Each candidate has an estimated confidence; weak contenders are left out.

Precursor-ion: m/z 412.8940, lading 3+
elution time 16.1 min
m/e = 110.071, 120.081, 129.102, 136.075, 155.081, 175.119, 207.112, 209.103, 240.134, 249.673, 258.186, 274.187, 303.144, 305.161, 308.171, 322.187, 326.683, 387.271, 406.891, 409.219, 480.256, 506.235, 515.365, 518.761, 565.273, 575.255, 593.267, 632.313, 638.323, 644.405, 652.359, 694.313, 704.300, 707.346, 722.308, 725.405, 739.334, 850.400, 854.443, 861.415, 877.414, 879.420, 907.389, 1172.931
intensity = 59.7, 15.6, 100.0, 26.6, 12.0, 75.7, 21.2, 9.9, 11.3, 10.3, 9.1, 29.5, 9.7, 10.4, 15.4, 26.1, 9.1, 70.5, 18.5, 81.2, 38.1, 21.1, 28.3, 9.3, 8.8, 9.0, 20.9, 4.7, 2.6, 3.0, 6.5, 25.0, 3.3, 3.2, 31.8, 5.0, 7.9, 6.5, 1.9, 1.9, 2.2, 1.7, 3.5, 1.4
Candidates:
- YRGESEKLVR | 99%
Bonds covered: 6 of 9
Precursor neutral mass: 1235.660 Da
Residues the ladder does not order: Y1-E4
Interpreted peaks: 175.119: y1, 387.271: y3, 722.308: b6, 274.187: y2, 515.365: y4, 136.075: Imm-Y, 694.313: a6, 506.235: b4, 593.267: b5, 406.891: p-H2O^3, 249.673: y4-NH3^2, 303.144: b2-NH3, 258.186: y4^2, 575.255: b5-H2O, 565.273: a5, 850.400: b7, 704.300: b6-H2O, 644.405: y5

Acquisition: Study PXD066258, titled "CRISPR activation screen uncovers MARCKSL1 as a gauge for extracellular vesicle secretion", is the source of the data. Species of origin: Homo sapiens. The digesting enzyme was trypsin. Fragmentation: HCD.